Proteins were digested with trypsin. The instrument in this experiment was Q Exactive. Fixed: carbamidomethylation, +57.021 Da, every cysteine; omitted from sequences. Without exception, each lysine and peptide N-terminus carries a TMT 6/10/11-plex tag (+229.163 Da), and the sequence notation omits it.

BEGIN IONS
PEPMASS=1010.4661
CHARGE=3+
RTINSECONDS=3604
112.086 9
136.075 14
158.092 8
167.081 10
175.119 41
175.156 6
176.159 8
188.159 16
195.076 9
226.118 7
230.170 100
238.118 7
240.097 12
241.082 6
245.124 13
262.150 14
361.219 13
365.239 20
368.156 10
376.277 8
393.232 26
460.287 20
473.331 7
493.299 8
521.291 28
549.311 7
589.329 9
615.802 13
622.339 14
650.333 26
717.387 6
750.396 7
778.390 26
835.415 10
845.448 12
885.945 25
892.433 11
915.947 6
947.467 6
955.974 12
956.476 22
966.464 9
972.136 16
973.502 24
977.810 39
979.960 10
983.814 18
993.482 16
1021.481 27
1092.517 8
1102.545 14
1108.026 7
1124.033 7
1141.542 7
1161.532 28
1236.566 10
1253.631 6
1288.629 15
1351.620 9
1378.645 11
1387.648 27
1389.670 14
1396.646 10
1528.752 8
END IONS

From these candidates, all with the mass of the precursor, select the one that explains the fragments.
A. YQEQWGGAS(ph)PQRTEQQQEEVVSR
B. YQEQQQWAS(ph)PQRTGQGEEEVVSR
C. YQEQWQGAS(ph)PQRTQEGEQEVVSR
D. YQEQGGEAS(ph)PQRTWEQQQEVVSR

Choose D, YQEQGGEAS(ph)PQRTWEQQQEVVSR. Matching the b and y ions to the spectrum gives 11 for A, 9 for B, 11 for C and 20 for D.

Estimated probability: 99%
Ions assigned:
  175.119 y1
  262.150 y2
  361.219 y3
  460.287 y4
  589.329 y5
  717.387 y6
  845.448 y7
  973.502 y8
  1102.545 y9
  1288.629 y10
  1389.670 y11
  885.945 y14^2
  393.232 b1
  521.291 b2
  650.333 b3
  778.390 b4
  835.415 b5
  892.433 b6
  1021.481 b7
  1092.517 b8
  158.092 y1-NH3
  245.124 y2-NH3
  956.476 y8-NH3
  1528.752 y12-NH3
  955.974 y16-H3PO4^2
  1141.542 y20-H3PO4^2
  1161.532 b9-H3PO4
  979.960 b15-H3PO4^2
  1108.026 b17-H3PO4^2
  1236.566 b19-H3PO4^2
  365.239 a1
  493.299 a2
  622.339 a3
  750.396 a4
  993.482 a7
  977.810 parent-H3PO4^3
  226.118 internal-PQ
  112.086 imm. R-NH3
  136.075 imm. Y
  230.170 intact tag